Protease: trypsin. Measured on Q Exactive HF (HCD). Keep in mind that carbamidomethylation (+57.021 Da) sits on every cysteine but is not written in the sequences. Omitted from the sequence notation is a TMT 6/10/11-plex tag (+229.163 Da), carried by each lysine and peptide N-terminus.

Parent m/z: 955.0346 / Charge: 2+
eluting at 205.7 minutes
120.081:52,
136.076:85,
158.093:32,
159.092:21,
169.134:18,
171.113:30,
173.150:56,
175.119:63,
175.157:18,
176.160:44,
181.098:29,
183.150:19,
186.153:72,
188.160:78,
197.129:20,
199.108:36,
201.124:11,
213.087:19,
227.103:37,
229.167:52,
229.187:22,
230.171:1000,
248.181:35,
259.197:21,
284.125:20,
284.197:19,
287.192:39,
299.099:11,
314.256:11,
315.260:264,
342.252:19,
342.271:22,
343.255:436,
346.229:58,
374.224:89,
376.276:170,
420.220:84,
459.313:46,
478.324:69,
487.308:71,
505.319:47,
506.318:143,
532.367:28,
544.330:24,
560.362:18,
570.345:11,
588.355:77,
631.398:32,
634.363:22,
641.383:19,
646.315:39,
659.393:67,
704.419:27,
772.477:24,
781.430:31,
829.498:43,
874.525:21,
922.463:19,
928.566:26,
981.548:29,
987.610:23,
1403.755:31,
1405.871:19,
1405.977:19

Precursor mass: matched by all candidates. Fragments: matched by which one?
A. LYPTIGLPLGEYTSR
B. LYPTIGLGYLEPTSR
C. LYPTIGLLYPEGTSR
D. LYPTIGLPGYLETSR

Answer: C
Ion types: b and y; matched: 8 for A, 8 for B, 10 for C and 8 for D.

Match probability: 99%
Fragment assignments:
ion	m/z
y1 +R	175.119
y4 +GTS	420.220
y6 +PE	646.315
y8 +LY	922.463
y13	1403.755
b1 +L	343.255
b2 +Y	506.318
b4 +PT	704.419
b6 +IG	874.525
b7 +L	987.610
y1-NH3	158.093
a1	315.260
a2	478.324
int PEG	284.125
int IGL	284.197
imm Y	136.076
cleaved tag	230.171
Likely also present: GSLTALGVTVFEEK/2 at m/z 955.06, with b2 374.224, y1 376.276, b3 487.308, y2 505.319, b4 588.355, y3 634.363, b5 659.393, b6 772.477, y4 781.430, b7 829.498, b8 928.566, y6 981.548